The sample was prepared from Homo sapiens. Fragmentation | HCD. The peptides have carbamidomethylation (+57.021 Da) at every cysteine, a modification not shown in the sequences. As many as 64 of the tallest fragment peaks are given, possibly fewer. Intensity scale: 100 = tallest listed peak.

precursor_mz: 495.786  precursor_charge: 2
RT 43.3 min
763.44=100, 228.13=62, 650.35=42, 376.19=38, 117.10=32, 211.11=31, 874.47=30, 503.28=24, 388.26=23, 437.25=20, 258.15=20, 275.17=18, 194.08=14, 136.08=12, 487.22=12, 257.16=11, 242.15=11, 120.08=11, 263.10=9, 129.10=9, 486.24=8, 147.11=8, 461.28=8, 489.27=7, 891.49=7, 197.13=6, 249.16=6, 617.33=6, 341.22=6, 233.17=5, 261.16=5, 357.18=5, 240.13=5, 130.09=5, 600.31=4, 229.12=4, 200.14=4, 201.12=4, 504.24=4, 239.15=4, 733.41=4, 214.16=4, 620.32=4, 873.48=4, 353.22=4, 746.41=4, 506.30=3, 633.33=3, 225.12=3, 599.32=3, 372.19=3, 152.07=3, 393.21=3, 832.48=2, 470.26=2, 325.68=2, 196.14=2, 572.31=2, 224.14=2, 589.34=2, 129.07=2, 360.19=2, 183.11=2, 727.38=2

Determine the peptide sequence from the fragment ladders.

Neutral precursor mass: 989.557 Da, from m/z 495.786 at charge 2+.

y series from the C-terminal end, starting value H2O + H+ (19.018):
y1 147.11: +128.09 = K
y2 275.17: +128.06 = Q
y3 388.26: +113.09 = L/I
y4 503.28: +115.02 = D
y5 650.35: +147.07 = F
y6 763.44: +113.09 = L/I
y7 891.49: +128.05 = Q
What remains between the final y ion and the whole peptide (MH+)? 99.07 = V

b ions in order from the N-terminus, measured from a proton (1.007):
b2 228.13: +227.12 = maybe A + R, or L/I + N, or Q + V; order not shown
b3 341.22: +113.09 = L/I

The matched sequence, VQLFDLQK, has a theoretical mass of 989.555 Da. Note that the steps do not separate L from I.

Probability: 0.99
Peak identities: 763.44 y6+ | 228.13 b2+ | 650.35 y5+ | 376.19 internal LFD | 211.11 b2-NH3+ | 874.47 y7-NH3+ | 503.28 y4+ | 388.26 y3+ | 437.25 y7-H2O++ | 258.15 y2-NH3+ | 275.17 y2+ | 257.16 y2-H2O+ | 242.15 internal QL | 120.08 Imm-F | 263.10 internal FD | 129.10 y1-H2O+ | 147.11 y1+ | 489.27 internal LFDL | 891.49 y7+ | 341.22 b3+ | 233.17 internal LF-CO | 261.16 internal LF | 357.18 internal DLQ | 130.09 y1-NH3+ | 229.12 internal DL | 200.14 a2+ | 201.12 internal DL-CO | 214.16 internal QL-CO | 873.48 y7-H2O+ | 746.41 y6-NH3+ | 633.33 y5-NH3+ | 325.68 y5++